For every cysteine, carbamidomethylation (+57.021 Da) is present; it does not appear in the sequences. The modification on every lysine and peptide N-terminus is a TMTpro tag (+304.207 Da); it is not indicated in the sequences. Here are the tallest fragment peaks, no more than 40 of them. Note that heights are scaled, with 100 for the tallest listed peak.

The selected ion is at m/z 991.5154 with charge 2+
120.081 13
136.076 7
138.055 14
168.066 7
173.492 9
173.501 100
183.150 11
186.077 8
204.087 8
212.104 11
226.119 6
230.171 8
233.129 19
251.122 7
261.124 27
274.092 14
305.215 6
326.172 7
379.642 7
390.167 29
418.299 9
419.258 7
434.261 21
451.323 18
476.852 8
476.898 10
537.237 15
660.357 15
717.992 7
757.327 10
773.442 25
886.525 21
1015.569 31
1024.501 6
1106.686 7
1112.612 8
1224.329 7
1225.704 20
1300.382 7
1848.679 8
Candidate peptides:
1. EPELLEPIPYEFMA [0.99]
Mods: only the fixed ones
Monoisotopic mass: 1981.0079 Da
Precursor error: +4.2 ppm
Explained intensity: 38%
Cleavages seen: 7 of 13
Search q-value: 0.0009
Fragment annotation:
757.33  y6
434.26  b1
660.36  b3
773.44  b4
886.53  b5
1015.57  b6
1112.61  b7
1225.70  b8
390.17  internal-PYE
537.24  internal-PYEF
120.08  imm F
136.08  imm Y
305.22  tag ion

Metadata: Sample from Mus musculus. Protease: trypsin. Measured on Orbitrap Fusion (HCD).